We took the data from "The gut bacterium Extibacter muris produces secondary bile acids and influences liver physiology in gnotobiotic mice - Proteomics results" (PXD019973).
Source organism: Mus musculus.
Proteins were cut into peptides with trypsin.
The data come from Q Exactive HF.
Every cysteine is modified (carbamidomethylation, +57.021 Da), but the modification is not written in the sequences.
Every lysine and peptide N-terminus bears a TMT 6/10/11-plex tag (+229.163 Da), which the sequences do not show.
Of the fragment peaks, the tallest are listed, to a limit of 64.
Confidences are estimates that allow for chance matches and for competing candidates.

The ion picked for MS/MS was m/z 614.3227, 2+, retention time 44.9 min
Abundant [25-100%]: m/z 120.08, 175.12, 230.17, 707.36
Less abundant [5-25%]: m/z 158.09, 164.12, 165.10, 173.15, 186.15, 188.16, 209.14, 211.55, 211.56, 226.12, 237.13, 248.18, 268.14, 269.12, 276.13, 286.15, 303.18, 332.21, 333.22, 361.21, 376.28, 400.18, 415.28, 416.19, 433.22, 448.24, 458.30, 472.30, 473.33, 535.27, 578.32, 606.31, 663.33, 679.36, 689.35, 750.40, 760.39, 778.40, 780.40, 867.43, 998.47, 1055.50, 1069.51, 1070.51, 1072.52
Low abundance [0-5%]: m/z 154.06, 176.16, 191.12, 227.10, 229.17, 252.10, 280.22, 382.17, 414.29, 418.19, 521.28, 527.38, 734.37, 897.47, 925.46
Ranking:
1) MSSATAFQR - 0.99
PTMs: only the fixed ones
Monoisotopic mass: 1226.6280 Da
Precursor mass error: +2.3 ppm
Explained intensity: 62%
Source protein: Microsomal glutathione S-transferase 1 (Mgst1, Q91VS7)
Taxon: Mus musculus
Precursor neutral mass: 1226.631 Da
Order not shown by the fragments: none
Peak identities: {"Imm-F": 120.08, "y1-NH3": 158.09, "y1": 175.12, "intact tag": 230.17, "int. FQ": 276.13, "y2-NH3": 286.15, "y2": 303.18, "a1": 333.22, "b1": 361.21, "y3-NH3": 433.22, "b2": 448.24, "y4": 521.28, "b3": 535.27, "a4": 578.32, "b4": 606.31, "a5": 679.36, "b5-H2O": 689.35, "b5": 707.36, "a6": 750.40, "b6-H2O": 760.39, "b6": 778.40, "y7": 780.40, "y8": 867.43, "a7": 897.47, "b7": 925.46}